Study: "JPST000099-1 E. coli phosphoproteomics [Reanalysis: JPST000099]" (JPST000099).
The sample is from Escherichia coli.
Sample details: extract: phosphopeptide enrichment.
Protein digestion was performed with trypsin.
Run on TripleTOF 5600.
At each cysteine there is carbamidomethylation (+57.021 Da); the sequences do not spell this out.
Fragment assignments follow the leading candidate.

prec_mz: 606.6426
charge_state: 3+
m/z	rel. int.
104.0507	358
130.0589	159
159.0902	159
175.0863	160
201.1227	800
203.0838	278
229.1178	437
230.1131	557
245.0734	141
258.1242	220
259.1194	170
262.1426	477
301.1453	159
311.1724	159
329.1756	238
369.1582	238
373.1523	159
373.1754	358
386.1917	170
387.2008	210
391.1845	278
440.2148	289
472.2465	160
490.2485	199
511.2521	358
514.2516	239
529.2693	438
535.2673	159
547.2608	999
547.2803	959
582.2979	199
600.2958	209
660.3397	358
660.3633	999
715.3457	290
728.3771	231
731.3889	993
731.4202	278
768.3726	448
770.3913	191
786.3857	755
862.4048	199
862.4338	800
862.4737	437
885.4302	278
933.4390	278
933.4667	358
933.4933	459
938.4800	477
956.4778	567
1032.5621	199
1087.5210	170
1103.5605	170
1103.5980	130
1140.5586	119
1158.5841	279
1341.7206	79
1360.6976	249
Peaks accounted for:
ion	m/z
y2	262.14
y3	391.18
y4	490.25
y5	547.28
y6	660.36
y7	731.39
y8	862.43
y9	933.47
y11	1103.56
y13	1360.70
b2	229.12
b5	529.27
b6	715.35
b7	786.39
b8	885.43
b9	956.48
b10	1087.52
b11	1158.58
y3-H2O	373.18
y4-H2O	472.25
b4-H2O	440.21
b5-H2O	511.25
b7-H2O	768.37
b9-H2O	938.48
b11-H2O	1140.56
a2	201.12
internal-AM	203.08
internal-TQ	230.11
internal-AW	258.12
imm M	104.05
imm W	159.09
Best match: DLTQAWAVAMALGVEDK [99%]
Modifications: none; Elemental formula: C80H128N20O26S; Calculated mass: 1816.9029 Da; Mass error: +1.7 ppm; Bond coverage: 13 of 16; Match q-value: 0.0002; Protein match: Thiol:disulfide interchange protein DsbA (dsbA, P0AEG5); Position in protein: 90-106; Organism: Escherichia coli; Precursor neutral mass: 1816.906 Da; Order taken from the database: D1-L2, T3-Q4, D16-K17